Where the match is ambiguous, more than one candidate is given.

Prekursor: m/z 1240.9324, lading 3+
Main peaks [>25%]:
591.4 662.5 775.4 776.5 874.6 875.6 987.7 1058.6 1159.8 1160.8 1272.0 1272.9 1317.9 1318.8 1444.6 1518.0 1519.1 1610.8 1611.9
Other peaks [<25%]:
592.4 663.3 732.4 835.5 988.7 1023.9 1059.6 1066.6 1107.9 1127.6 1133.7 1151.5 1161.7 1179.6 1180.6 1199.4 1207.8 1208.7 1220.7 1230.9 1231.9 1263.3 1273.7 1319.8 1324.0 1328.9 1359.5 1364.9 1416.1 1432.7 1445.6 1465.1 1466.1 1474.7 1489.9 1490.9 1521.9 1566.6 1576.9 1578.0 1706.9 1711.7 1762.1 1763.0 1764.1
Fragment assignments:
591.4 → y(5)
592.4 → y(5) iso1
662.5 → y(6)
663.3 → y(6) iso1
775.4 → y(7)
776.5 → y(7) iso1
835.5 → b(7)
874.6 → y(8)
875.6 → y(8) iso1
987.7 → y(9)
988.7 → y(9) iso1
1058.6 → y(10)
1059.6 → y(10) iso1
1066.6 → b(9)
1127.6 → y(22)++
1159.8 → y(11)
1160.8 → y(11) iso1
1179.6 → b(10)
1180.6 → b(10) iso1
1207.8 → y(23)++
1208.7 → a(11)
1230.9 → y(12)
1231.9 → y(12) iso1
1272.0 → y(25)++
1317.9 → y(13)
1318.8 → y(13) iso1
1489.9 → y(15)
1576.9 → y(16)
1578.0 → y(16) iso1
1762.1 → y(18)
Likeliest peptide: WDSLGEFC[+57.0215]ALGAC[+57.0215]LEHIGQSGDSATALVLASTLDR - near certain
PTMs: carbamidomethylation on C8 and carbamidomethylation on C13
Theoretical neutral mass: 3719.7560 Da
Precursor error: +5.2 ppm
Share of listed intensity explained: 54%
Backbone bonds with an ion: 17 of 34
Precursor neutral mass: 3719.775 Da

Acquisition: This sample is of Cutibacterium granulosum DSM 20700 origin. Digestion enzyme: trypsin. MS2 spectra: CID, acquired on Orbitrap Fusion Lumos. Low-resolution MS/MS; allow 0.5 m/z on fragment masses.